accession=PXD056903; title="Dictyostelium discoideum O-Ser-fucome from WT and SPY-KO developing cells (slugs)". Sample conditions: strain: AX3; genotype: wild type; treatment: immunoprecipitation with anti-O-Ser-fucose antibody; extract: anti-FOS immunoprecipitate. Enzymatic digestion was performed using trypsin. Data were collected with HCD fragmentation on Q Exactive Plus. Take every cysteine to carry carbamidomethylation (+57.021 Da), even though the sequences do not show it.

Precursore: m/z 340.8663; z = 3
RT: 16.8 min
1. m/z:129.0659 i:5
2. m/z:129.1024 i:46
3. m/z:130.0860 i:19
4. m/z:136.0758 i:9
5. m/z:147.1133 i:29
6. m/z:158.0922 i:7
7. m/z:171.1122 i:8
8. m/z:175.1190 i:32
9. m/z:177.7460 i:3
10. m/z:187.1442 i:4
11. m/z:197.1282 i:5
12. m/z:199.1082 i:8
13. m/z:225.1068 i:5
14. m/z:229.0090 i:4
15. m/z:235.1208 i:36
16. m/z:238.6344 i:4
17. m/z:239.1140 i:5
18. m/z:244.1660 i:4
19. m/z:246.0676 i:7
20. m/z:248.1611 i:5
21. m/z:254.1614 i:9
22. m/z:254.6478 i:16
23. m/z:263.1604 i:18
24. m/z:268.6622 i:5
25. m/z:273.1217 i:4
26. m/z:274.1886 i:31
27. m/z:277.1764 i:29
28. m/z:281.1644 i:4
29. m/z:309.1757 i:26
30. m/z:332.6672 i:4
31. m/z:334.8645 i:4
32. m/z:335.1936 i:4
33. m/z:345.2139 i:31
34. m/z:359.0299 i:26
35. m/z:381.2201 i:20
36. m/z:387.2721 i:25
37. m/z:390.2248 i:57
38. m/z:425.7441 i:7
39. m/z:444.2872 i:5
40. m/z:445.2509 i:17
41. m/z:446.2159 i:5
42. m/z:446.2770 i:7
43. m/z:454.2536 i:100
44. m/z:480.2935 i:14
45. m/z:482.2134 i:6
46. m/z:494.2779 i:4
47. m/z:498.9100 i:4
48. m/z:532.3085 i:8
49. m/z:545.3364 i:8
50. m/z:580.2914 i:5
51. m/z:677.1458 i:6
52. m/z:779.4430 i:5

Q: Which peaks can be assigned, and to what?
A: {"y1 +K": 147.1133, "y2 +T": 248.1611, "y3 +P": 345.2139, "y4 +V": 444.2872, "y5 +T": 545.3364, "y7 +PH": 779.4430, "y7^2": 390.2248, "y8^2 +A": 425.7441, "y9^2 +G": 454.2536, "b2 +LG": 171.1122, "b5^2 +APH": 238.6344, "y1-18": 129.1024, "y1-17": 130.0860, "y7-18^2": 381.2201, "y9-18^2": 445.2509, "precursor-18^3": 334.8645, "precursor-17^3": 335.1936, "int. GA": 129.0659, "int. VP": 197.1282, "int. PT": 199.1082, "int. PH": 235.1208, "int. HT": 239.1140}

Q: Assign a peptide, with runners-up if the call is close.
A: LGAPHTVPTK, probability 99%

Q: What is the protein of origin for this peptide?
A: Small ribosomal subunit protein uS5 (rps2, P27685), residues 161 to 170.

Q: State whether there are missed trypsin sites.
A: No missed cleavages.